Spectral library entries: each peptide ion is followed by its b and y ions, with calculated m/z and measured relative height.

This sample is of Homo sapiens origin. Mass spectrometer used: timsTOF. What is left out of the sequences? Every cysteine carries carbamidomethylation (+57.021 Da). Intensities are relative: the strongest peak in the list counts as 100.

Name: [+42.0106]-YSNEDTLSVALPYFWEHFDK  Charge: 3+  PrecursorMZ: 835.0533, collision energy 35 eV
634.790,66 y9^2
675.310,32 y5
819.901,62 y13^2
865.357,54 b7
876.443,43 y14^2
984.481,87 y16^2
1049.002,60 y17^2
1106.023,76 y18^2
1122.495,100 b10
1171.521,39 y8
1268.573,39 y9

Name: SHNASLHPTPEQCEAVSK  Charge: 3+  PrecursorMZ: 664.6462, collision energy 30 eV
225.098,82 b2
234.145,64 y2
333.213,11 y3
339.141,35 b3
374.180,35 b7^2
404.250,42 y4
473.230,99 b9^2
524.242,53 y9^2
574.766,78 y10^2
610.294,26 b6
623.293,100 y11^2
650.307,56 b12^2
691.822,51 y12^2
747.353,64 b7
748.364,13 y13^2
791.880,59 y14^2
794.844,41 b14^2
827.399,58 y15^2
830.363,34 b15^2
879.897,59 b16^2
884.420,91 y16^2
923.413,46 b17^2
945.454,70 b9
1047.478,36 y9
1148.525,33 y10
1245.578,35 y11
1382.637,25 y12

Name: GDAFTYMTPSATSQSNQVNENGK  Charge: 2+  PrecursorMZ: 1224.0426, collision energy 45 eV
561.263,38 y5
655.272,57 b6
660.331,100 y6
788.390,37 y7
887.360,83 b8
1117.523,29 y10
1376.640,42 y13

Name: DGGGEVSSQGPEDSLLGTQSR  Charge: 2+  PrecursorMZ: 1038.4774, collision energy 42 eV
416.141,24 b5
548.279,30 y5
602.242,58 b7
661.363,50 y6
689.274,30 b8
774.447,51 y7
817.332,100 b9
861.479,39 y8
874.354,66 b10
976.506,23 y9
1100.449,38 b12
1105.548,35 y10
1202.601,29 y11
1215.476,31 b13
1259.623,16 y12
1302.508,45 b14
1415.592,30 b15
1474.713,20 y14
1561.745,33 y15

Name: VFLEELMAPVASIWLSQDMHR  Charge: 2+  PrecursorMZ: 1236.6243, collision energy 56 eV
312.178,27 y2
360.228,14 b3
443.218,29 y3
489.271,35 b4
558.245,28 y4
618.313,75 b5
686.304,42 y5
731.397,48 b6
773.336,100 y6
862.438,37 b7
886.420,26 y7
933.475,36 b8
1030.528,17 b9
1072.499,33 y8
1129.596,23 b10
1185.583,24 y9
1200.633,28 b11
1272.615,23 y10
1343.652,16 y11
1400.749,25 b13
1539.774,34 y13
1610.811,14 y14

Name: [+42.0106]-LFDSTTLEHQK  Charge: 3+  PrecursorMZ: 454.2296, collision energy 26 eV
303.170,48 b2
412.230,43 y3
472.246,100 y8^2
529.759,69 y9^2
541.273,61 y4
603.293,62 y10^2
654.357,26 y5
755.405,61 y6
856.452,17 y7
943.484,28 y8
1058.511,28 y9